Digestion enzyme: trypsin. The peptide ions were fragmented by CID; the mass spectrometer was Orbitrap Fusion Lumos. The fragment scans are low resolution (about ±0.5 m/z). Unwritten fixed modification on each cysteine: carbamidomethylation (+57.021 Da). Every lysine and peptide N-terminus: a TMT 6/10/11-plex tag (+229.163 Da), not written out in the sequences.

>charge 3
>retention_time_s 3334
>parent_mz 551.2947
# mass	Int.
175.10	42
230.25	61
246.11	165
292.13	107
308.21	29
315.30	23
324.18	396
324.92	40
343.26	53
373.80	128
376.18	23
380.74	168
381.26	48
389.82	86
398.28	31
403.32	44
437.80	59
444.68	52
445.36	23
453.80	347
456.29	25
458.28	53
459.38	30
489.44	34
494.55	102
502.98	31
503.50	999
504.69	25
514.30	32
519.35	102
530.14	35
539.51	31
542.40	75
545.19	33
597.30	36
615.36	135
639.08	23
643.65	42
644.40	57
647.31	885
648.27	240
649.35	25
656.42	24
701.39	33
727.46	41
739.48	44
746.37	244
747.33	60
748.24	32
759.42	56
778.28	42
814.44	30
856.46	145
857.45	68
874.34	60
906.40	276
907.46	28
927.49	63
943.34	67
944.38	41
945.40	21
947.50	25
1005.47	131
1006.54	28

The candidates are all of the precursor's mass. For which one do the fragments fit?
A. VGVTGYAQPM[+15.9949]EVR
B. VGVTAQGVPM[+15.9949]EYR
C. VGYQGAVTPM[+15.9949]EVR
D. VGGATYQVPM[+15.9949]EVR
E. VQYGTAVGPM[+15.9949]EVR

Option D. Counting the matched b and y ions gives 6 for A, 1 for B, 7 for C, 14 for D and 8 for E.

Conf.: 99%
Fragment ions: 175.10 y1 | 324.18 y5(2+) | 373.80 y6(2+) | 380.74 b6-H2O(2+) | 389.82 b6(2+) | 403.32 y3 | 437.80 y7(2+) | 453.80 b7(2+) | 503.50 b8(2+) | 514.30 b4 | 519.35 y8(2+) | 597.30 b5-H2O | 615.36 b5 | 647.31 y5 | 648.27 y5 13C | 739.48 b12(2+) | 746.37 y6 | 747.33 y6 13C | 856.46 y7-H2O | 857.45 y7-H2O 13C | 874.34 y7 | 906.40 b7 | 907.46 b7 13C | 1005.47 b8 | 1006.54 b8 13C